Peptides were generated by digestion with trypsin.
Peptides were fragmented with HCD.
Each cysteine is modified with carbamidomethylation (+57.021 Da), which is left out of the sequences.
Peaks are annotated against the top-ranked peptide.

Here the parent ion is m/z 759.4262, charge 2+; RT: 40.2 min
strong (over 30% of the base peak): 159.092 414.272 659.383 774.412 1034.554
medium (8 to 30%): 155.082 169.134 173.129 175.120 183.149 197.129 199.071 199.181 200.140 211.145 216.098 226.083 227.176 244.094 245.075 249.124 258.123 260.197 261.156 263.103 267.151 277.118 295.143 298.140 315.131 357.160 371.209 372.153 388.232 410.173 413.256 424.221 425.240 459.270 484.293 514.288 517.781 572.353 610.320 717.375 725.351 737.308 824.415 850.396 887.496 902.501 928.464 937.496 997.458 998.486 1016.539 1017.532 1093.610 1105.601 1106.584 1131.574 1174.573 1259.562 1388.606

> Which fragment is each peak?
261.16: y2+
424.22: y3+
610.32: y5+
725.35: y6+
824.42: y7+
937.50: y8+
1034.55: y9+
517.78: y9++
1105.60: y10+
227.18: b2+
413.26: b3+
484.29: b4+
1016.54: y9-H2O+
1017.53: y9-NH3+
199.18: a2+
371.21: int. LWA
425.24: int. PIVD
159.09: imm(W)

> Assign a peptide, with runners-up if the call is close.
LLWAPIVDSVYNK
P(correct): 0.99
Other candidates: none
Probable second peptide in the scan: ENHPCVIFFDEIDSIAVNR [z=3] - y1+ 175.12, b2+ 244.09, y3+ 388.23, y4+ 459.27, y5+ 572.35, y6+ 659.38, b6+ 737.31, y7+ 774.41, b7+ 850.40, y8+ 887.50, b8+ 997.46, y10+ 1131.57, b10+ 1259.56, b11+ 1388.61